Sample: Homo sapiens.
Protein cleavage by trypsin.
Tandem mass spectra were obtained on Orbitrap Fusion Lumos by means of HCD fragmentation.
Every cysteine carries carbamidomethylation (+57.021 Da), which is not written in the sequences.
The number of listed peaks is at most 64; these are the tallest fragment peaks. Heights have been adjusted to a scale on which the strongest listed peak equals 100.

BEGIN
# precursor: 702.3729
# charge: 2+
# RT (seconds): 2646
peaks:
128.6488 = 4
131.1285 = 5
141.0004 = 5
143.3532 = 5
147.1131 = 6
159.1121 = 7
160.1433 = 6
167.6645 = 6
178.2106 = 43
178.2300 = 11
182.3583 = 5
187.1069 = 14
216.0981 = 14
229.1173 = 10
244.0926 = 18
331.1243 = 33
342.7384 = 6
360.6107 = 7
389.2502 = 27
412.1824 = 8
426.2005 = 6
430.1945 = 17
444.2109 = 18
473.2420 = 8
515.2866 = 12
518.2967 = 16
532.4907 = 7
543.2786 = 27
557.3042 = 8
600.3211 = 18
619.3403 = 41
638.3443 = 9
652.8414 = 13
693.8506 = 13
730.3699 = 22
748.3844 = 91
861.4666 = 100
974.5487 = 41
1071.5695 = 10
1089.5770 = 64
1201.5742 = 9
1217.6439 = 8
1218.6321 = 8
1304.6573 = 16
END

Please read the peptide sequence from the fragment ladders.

The precursor has m/z 702.3729 and charge 2+, which gives a neutral mass of 1402.731 Da.

Beginning at water plus a proton (19.018), read the y ions from the C-terminus:
y1 147.1131: +128.0953 = K
y 389.2502: +242.1371 = a gap that may be E + L/I, or K + N (this step gives no order)
y 518.2967: +129.0465 = E
y 619.3403: +101.0436 = T
y 748.3844: +129.0441 = E
y 861.4666: +113.0822 = L/I
y 974.5487: +113.0821 = L/I
y 1089.5770: +115.0283 = D
y 1217.6439: +128.0669 = Q
y 1304.6573: +87.0134 = S
From the end of the y ladder to the whole peptide (MH+): 99.08 = V

Start at 1.007 (a proton) and follow the b series from the N-terminus:
b2 187.1069: +186.0996 = a gap that may be S + V (this step gives no order)
b4 430.1945: +243.0876 = a gap that may be D + Q, or E + N, or G + W (this step gives no order)
b5 543.2786: +113.0841 = L/I

That gives VSQDLLETE{242.1371}K; these steps do not settle the rest. Leu and Ile weigh the same, so both are written L.

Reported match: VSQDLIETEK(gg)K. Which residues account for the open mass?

K(gg) accounts for the 242.1371 gap (calc. 242.138).
Peptide mass: 1402.730 Da (calculated).

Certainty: fairly high
Peak identities: y1 (147.1131); a2 (159.1121); b2 (187.1069); internal SQ (216.0981); internal DL (229.1173); internal QD (244.0926); internal SQD (331.1243); y2 (389.2502); b4-H2O (412.1824); b4 (430.1945); internal SQDL (444.2109); y3 (518.2967); b5 (543.2786); y9-H2O²⁺ (600.3211); y4 (619.3403); b6-H2O (638.3443); y10²⁺ (652.8414); prec-NH3²⁺ (693.8506); y5-H2O (730.3699); y5 (748.3844); y6 (861.4666); y7 (974.5487); y8-H2O (1071.5695); y8 (1089.5770); y9 (1217.6439); y10 (1304.6573)